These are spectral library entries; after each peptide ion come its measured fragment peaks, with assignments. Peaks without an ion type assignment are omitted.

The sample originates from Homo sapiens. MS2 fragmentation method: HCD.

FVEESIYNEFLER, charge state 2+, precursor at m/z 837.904
120.081 (I=45) "imm F"
136.076 (I=3) "imm Y"
173.129 (I=3) "internal-SI-CO"
175.119 (I=15) "y1"
201.123 (I=4) "internal-SI"
219.149 (I=85) "a2"
229.118 (I=7) "internal-VE"
231.097 (I=4) "internal-EE-CO"
241.082 (I=6) "internal-EE-H2O"
247.144 (I=41) "b2"
259.092 (I=12) "internal-EE"
304.161 (I=7) "y2"
328.114 (I=12) "internal-EES-H2O"
346.124 (I=8) "internal-EES"
358.159 (I=5) "internal-VEE"
376.186 (I=18) "b3"
417.247 (I=8) "y3"
477.235 (I=3) "a4"
505.228 (I=6) "b4"
564.316 (I=17) "y4"
574.247 (I=6) "b5-H2O"
592.259 (I=4) "b5"
687.332 (I=2) "b6-H2O"
693.357 (I=10) "y5"
790.375 (I=3) "y6-NH3"
807.398 (I=37) "y6"
953.440 (I=4) "y7-NH3"
970.462 (I=100) "y7"
1083.546 (I=33) "y8"
1152.562 (I=2) "y9-H2O"
1153.557 (I=3) "y9-NH3"
1170.579 (I=60) "y9"
1281.608 (I=5) "y10-H2O"
1299.621 (I=40) "y10"
1410.652 (I=10) "y11-H2O"
1428.664 (I=63) "y11"
1527.727 (I=2) "y12"
ID confidence: firm, 99%

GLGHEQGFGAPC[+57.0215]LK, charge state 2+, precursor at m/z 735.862
110.072 (I=40) "imm H"
120.081 (I=8) "imm F"
129.102 (I=31) "y1-H2O"
130.086 (I=23) "y1-NH3"
143.118 (I=9) "a2"
147.113 (I=42) "y1"
167.093 (I=15) "internal-GH-CO"
195.088 (I=18) "internal-GH"
230.096 (I=11) "internal-PC[+57.0215]-CO"
258.090 (I=25) "internal-PC[+57.0215]"
260.196 (I=24) "y2"
324.131 (I=8) "internal-GHE"
337.198 (I=27) "a4"
365.192 (I=33) "b4"
371.174 (I=11) "internal-PC[+57.0215]L"
420.227 (I=9) "y3"
466.242 (I=12) "a5"
494.234 (I=34) "b5"
517.281 (I=100) "y4"
588.315 (I=10) "y5"
622.296 (I=46) "b6"
645.336 (I=24) "y6"
650.809 (I=30) "y12++"
726.852 (I=18) "precursor-H2O++"
727.344 (I=20) "precursor-NH3++"
792.409 (I=12) "y7"
826.387 (I=16) "b8"
849.432 (I=37) "y8"
883.412 (I=14) "b9"
937.428 (I=9) "b10-NH3"
954.443 (I=59) "b10"
960.467 (I=25) "y9-NH3"
977.488 (I=25) "y9"
1088.516 (I=8) "y10-H2O"
1106.529 (I=36) "y10"
1211.519 (I=10) "b12"
ID confidence: firm, 99%